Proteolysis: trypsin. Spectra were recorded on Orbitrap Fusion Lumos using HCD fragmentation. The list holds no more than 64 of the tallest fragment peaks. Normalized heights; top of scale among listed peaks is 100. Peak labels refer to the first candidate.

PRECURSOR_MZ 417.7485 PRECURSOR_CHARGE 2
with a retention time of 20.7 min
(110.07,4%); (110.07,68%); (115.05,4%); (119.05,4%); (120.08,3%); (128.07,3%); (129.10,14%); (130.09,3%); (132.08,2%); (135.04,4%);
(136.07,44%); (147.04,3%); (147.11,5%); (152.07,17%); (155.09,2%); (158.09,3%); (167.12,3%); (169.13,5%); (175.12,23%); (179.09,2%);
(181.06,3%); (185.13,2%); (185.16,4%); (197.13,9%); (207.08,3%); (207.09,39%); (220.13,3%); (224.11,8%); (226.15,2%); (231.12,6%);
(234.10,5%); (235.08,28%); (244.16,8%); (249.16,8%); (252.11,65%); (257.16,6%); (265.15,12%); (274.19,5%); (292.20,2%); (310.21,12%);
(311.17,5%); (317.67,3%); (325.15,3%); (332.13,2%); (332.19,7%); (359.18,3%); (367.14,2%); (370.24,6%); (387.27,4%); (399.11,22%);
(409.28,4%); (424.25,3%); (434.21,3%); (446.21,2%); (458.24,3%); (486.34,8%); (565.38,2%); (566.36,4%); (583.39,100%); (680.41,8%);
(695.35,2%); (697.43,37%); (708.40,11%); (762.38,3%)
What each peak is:
175.12 → y1 +R
274.19 → y2 +V
387.27 → y3 +L
486.34 → y4 +V
583.39 → y5 +P
292.20 → y5^2
697.43 → y6 +N
252.11 → b2 +HN
158.09 → y1-NH3
257.16 → y2-NH3
370.24 → y3-NH3
566.36 → y5-NH3
680.41 → y6-NH3
234.10 → b2-H2O
235.08 → b2-NH3
332.13 → b3-NH3
224.11 → a2
169.13 → internal PV-CO
197.13 → internal PV
310.21 → internal PVL
311.17 → internal NPV
409.28 → internal PVLV
424.25 → internal NPVL
110.07 → imm(H)
Assignment: HNPVLVR (secure)
Formula: C37H63N13O9
Calculated monoisotopic mass: 833.4872 Da
Bonds covered: 6 of 6
Neutral mass: 833.482 Da